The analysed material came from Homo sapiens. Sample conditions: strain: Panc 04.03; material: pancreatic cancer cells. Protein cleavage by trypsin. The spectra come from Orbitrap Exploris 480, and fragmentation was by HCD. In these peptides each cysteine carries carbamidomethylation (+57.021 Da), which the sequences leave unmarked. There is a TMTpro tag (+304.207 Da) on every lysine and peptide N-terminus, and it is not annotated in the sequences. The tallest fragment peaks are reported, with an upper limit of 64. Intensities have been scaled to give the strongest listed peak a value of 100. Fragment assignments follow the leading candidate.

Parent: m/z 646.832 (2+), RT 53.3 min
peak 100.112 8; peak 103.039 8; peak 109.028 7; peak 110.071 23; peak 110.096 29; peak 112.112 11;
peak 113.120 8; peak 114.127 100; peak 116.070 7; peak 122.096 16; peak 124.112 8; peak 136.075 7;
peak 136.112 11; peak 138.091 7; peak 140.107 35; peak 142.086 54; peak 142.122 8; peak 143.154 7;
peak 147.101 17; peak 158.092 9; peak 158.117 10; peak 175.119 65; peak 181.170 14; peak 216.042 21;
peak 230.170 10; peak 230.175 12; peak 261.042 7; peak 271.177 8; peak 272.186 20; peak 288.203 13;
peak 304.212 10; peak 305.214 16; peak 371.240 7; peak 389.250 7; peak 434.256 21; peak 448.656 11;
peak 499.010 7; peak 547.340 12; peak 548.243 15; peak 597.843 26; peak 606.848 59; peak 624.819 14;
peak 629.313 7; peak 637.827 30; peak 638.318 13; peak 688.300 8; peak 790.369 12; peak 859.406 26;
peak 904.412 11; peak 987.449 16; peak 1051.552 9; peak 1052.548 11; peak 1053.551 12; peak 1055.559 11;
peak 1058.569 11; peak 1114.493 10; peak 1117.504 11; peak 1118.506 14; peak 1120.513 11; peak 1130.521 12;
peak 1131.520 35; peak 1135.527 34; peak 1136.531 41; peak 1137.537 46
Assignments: 175.119 -> y1+, 637.827 -> precursor-H2O++, 859.406 -> y6+, 597.843 -> precursor-H3PO4++, 434.256 -> b1+, 216.042 -> imm. Y(ph), 305.214 -> tag ion, 987.449 -> b5-H2O+, 288.203 -> y2+, 638.318 -> precursor-NH3++, 790.369 -> b3+, 547.340 -> b2+, 904.412 -> b4+, 158.092 -> y1-NH3+, 271.177 -> y2-NH3+, 371.240 -> y3-H2O+, 389.250 -> y3+, 136.075 -> imm. Y
Best candidate: EIY[Phospho]NTIR
Probability: 50%
Runners-up: ELY[Phospho]NTIR (prob. 50%)
These differ only by I and L, which have the same mass.
Precursor neutral mass: 1291.649 Da